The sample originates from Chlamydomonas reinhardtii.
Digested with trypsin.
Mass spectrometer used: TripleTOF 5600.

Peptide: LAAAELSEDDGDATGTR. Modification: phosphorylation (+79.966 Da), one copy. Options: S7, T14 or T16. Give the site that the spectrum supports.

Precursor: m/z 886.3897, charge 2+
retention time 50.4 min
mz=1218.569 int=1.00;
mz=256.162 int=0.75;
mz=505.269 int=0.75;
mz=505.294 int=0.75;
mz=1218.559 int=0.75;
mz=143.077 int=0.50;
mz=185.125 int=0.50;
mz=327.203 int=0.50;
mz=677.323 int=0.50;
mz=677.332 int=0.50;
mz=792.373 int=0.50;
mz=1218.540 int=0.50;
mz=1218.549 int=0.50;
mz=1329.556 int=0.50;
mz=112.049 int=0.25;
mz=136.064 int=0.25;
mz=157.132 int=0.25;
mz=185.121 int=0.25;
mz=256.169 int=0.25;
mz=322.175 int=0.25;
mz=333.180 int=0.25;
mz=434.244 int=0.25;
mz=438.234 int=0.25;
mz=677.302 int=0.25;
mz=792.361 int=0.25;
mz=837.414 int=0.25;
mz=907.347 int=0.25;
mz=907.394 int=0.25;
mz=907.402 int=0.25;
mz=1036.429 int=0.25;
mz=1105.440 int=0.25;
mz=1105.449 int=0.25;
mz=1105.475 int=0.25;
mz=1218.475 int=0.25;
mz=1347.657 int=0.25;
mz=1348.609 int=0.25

The modification lies on S7, hence LAAAELS(ph)EDDGDATGTR. What is seen for y4 at 434.244, y5 at 505.269 and y7 at 677.323 fits S7 and does not fit T14. y4 at 434.244, y5 at 505.269 and y7 at 677.323 will fit S7 but will not fit T16.

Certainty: 99%
Annotation:
ion	m/z
a2	157.132
b2	185.125
b3	256.162
b4	327.203
y4	434.244
b5-H2O	438.234
y5	505.269
y7	677.323
y8	792.361
y10	1036.429
y11-H3PO4	1105.440
y12-H3PO4	1218.540